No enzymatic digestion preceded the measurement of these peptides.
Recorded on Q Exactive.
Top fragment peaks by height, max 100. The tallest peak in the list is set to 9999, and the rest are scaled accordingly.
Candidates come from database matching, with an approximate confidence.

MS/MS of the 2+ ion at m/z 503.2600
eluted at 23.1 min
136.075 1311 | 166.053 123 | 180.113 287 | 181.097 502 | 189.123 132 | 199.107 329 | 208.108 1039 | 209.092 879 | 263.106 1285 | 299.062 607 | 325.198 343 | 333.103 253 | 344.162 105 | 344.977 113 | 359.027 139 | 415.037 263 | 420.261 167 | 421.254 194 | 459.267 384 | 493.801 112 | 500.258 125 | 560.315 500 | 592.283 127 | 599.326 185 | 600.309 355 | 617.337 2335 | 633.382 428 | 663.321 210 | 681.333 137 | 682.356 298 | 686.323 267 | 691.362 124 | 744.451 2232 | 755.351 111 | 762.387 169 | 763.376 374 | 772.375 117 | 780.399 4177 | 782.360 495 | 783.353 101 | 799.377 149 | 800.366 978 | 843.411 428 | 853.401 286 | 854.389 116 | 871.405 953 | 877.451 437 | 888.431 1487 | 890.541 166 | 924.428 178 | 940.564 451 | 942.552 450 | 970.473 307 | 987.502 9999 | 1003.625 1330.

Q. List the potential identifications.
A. QPYGTRNAV (0.99)

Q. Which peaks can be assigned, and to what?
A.
136.08 Y immonium
189.12 y2
208.11 b2-H2O
209.09 b2-NH3
459.27 y4
560.32 y5
599.33 y6-H2O
600.31 y6-NH3
617.34 y6
686.32 b6-NH3
762.39 y7-H2O
763.38 y7-NH3
780.40 y7
799.38 b7-H2O
800.37 b7-NH3
871.41 b8-NH3
877.45 y8
888.43 b8

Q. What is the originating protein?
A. BOS complex subunit NCLN (NCLN, Q969V3), residues 59 to 67.

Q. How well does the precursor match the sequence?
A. Against the calculated m/z of 503.2592, the error is +1.5 ppm.

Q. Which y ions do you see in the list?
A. y2, y4, y5, y6, y7 and y8.